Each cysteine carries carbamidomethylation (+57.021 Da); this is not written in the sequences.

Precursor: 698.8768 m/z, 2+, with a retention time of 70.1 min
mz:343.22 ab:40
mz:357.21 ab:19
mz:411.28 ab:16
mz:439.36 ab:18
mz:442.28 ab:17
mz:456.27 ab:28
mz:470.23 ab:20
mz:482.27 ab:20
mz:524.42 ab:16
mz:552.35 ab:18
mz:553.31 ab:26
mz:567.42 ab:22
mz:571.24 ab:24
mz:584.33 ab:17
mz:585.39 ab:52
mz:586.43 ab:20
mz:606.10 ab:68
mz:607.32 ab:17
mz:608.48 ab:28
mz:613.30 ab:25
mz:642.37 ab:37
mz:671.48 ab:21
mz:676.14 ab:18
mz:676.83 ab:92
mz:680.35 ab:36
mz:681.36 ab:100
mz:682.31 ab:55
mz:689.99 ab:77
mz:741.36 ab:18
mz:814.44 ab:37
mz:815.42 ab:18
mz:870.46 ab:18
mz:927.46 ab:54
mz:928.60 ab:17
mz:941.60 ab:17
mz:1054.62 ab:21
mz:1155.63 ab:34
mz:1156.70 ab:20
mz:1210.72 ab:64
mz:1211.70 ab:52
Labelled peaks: 681.36 is b6-NH3 or y6-H2O | 689.99 is prec-H2O++ | 606.10 is b10++ | 1210.72 is b10 | 927.46 is y8 | 585.39 is y5 | 1211.70 is b10 iso1 | 343.22 is y3 | 814.44 is y7 | 642.37 is y11++ | 680.35 is b6-H2O | 1155.63 is y10 | 456.27 is y4 | 567.42 is y5-H2O | 1054.62 is b9 | 1156.70 is y10 iso1 | 586.43 is y5 iso1 | 470.23 is b4 | 357.21 is b3 | 439.36 is y4-NH3 | 815.42 is y7 iso1 | 928.60 is y8 iso1 | 941.60 is b8 | 442.28 is a4
Possible peptides: {"IQDILDNEIRPA": 0.99}
Mods: none
Molecular formula: C60H101N17O21
Error: +2.3 ppm
Matched intensity: 67%
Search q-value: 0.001
Protein's organism: Myxococcus xanthus
Cleavage: one end was not made by the enzyme
Order not fixed by the main ion series: D6-N7, P11-A12

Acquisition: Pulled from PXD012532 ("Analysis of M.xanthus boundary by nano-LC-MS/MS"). Sample species: Myxococcus xanthus DK 1622. Sample details: strain: DK1622; material: colony cells from interaction zone; medium: CTT agar (1.5%); pairing: wild type with wild type (non-boundary); genotype: wild type. Proteolytic enzyme: trypsin. Fragmentation: CID; instrument: LTQ Orbitrap Velos. Fragment tolerance: 0.5 m/z.